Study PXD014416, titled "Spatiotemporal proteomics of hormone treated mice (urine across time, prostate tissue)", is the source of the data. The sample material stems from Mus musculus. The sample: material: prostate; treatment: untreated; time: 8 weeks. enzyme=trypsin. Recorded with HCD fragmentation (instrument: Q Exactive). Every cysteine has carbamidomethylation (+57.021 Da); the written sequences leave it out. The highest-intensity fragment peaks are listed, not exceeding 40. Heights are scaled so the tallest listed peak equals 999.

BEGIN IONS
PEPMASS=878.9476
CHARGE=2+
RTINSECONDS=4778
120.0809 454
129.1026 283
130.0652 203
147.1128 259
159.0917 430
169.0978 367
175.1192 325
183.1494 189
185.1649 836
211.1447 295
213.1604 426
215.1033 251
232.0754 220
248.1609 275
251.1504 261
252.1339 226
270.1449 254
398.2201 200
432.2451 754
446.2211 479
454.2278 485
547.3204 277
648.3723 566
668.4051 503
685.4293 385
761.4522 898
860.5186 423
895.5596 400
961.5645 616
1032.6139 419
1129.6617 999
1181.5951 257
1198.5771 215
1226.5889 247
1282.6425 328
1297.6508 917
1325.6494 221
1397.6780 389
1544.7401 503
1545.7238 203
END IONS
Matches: unidentified